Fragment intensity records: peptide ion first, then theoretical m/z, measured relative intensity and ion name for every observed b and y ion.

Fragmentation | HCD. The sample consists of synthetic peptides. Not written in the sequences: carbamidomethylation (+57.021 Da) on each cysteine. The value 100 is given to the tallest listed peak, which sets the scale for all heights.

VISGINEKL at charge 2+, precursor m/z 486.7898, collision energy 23
132.102/2 y1;213.160/30 b2;260.197/1 y2;300.192/3 b3;357.213/1 b4
380.714/3 y7(2+);389.239/1 y3;421.243/1 b8(2+);437.256/3 y8(2+);470.297/1 b5
503.282/3 y4;584.340/1 b6;616.366/1 y5;673.388/6 y6;713.383/1 b7
760.420/100 y7;841.478/2 b8;873.504/7 y8

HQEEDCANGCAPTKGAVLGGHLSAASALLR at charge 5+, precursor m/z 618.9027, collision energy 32
175.119/24 y1;198.087/8 b3(2+);262.609/3 b4(2+);266.125/33 b2;288.203/11 y2
320.122/15 b5(2+);395.167/25 b3;400.137/8 b6(2+);401.287/10 y3;435.656/4 b7(2+)
472.324/9 y4;519.806/18 y10(2+);521.188/7 b9(2+);524.210/40 b4;548.317/8 y11(2+)
559.356/20 y5;576.828/24 y12(2+);607.023/35 y19(3+);630.393/21 y6;630.702/26 y20(3+)
633.370/25 y13(2+);639.237/74 b5;682.904/7 y14(2+);684.046/12 y21(3+);701.430/25 y7
703.053/61 y22(3+);741.067/71 y23(3+);746.933/23 y16(2+);764.746/25 y24(3+);788.462/100 y8
799.268/41 b6;810.981/11 y17(2+);861.505/7 y18(2+);870.305/18 b7;901.547/41 y9
910.031/34 y19(2+);945.550/10 y20(2+);1152.648/12 y12;1265.732/6 y13

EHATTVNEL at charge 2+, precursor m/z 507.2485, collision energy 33
132.102/100 y1;261.145/10 y2;267.109/85 b2;338.146/91 b3;375.187/9 y3
439.194/48 b4;441.701/4 b8(2+);540.241/91 b5;575.304/7 y5;639.310/81 b6
753.353/96 b7;882.395/39 b8